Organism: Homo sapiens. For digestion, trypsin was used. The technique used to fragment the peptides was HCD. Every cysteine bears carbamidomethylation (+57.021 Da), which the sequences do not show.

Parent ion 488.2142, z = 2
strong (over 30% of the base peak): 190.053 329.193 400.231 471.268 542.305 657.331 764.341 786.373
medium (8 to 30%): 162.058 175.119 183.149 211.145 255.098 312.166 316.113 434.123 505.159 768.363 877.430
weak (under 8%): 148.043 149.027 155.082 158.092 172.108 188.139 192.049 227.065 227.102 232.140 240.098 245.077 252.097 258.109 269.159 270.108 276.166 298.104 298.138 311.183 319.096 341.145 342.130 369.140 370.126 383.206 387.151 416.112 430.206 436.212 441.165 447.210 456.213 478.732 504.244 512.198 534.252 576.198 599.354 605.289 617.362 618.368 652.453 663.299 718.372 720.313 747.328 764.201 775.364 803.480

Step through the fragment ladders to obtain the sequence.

The precursor sits at m/z 488.2142 with charge 2+, so the neutral mass is 974.414 Da.

y ladder from the C-terminus, baseline water + proton = 19.018:
y1 175.119: +156.101 = R
y2 232.140: +57.021 = G
y3 329.193: +97.053 = P
y4 400.231: +71.038 = A
y5 471.268: +71.037 = A
y6 542.305: +71.037 = A
y7 657.331: +115.026 = D
y8 786.373: +129.042 = E
MH+ - last y ion: 189.05 = M(+15.99) with the terminal +42.01

Reading from the N-terminal end, the b series starts at a proton (1.007):
b1 190.053: +189.046 = M(+15.99) with the terminal +42.01
b2 319.096: +129.043 = E
b3 434.123: +115.027 = D
b4 505.159: +71.036 = A
b5 576.198: +71.039 = A

Calculated mass 974.413 Da; matched peptide (ac)-M(ox)EDAAAPGR.

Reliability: 99%
Peak identities: y1 +R = 175.119, y2 +G = 232.140, y3 +P = 329.193, y4 +A = 400.231, y5 +A = 471.268, y6 +A = 542.305, y7 +D = 657.331, y8 +E = 786.373, b1 +(ac)-M(ox) = 190.053, b2 +E = 319.096, b3 +D = 434.123, b4 +A = 505.159, b5 +A = 576.198, y1-NH3 = 158.092, y3-H2O = 311.183, y3-NH3 = 312.166, y4-NH3 = 383.206, y8-H2O = 768.363, b2-CH4SO = 255.098, b3-CH4SO = 370.126, b3-H2O = 416.112, b4-CH4SO = 441.165, b5-CH4SO = 512.198, a1 = 162.058, parent-CH4SO++ = 456.213, PG internal = 155.082, ED-H2O internal = 227.065, ED internal = 245.077, DAA internal = 258.109, EDA-H2O internal = 298.104, EDA internal = 316.113, EDAA internal = 387.151